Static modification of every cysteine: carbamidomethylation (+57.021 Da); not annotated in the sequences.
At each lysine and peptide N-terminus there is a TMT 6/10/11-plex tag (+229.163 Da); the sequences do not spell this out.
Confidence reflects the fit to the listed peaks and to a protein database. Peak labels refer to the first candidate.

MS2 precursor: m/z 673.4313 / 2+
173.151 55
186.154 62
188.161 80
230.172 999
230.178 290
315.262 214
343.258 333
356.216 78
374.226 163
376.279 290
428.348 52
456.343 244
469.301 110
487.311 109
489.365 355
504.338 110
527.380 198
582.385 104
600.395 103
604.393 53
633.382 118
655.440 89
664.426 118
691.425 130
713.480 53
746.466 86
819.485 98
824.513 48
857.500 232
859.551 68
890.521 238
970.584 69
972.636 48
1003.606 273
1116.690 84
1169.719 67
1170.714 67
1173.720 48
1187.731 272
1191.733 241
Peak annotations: 230.17 is intact tag, 489.37 is y2, 343.26 is b1, 376.28 is y1, 1003.61 is y7, 456.34 is b2, 890.52 is y6, 857.50 is b6, 315.26 is a1, 527.38 is b3, 691.43 is y4, 664.43 is precursor-H2O(2+), 819.49 is y5, 655.44 is b4, 970.58 is b7, 604.39 is y3, 428.35 is a2
First choice: IIAQSDLK [almost certain]
Modified residues: only the fixed ones; Share of listed intensity explained: 62%; Cleavages seen: 7 of 7; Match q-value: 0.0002; Source protein: Probable butyrate:acetyl-CoA coenzyme A-transferase (Dhaf_2858, B8FXG2); Residues: 229-236; Neutral mass: 1344.848 Da

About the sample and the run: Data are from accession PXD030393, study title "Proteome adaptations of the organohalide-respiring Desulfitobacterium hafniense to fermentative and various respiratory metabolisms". The sample was sourced from Desulfitobacterium hafniense DCB-2. The sample: strain: DCB-2; material: cells; extract: OFF-Gel peptide fraction; fraction: 07. Proteolytic enzyme: trypsin. MS instrument: Orbitrap Fusion Lumos | fragmentation: HCD.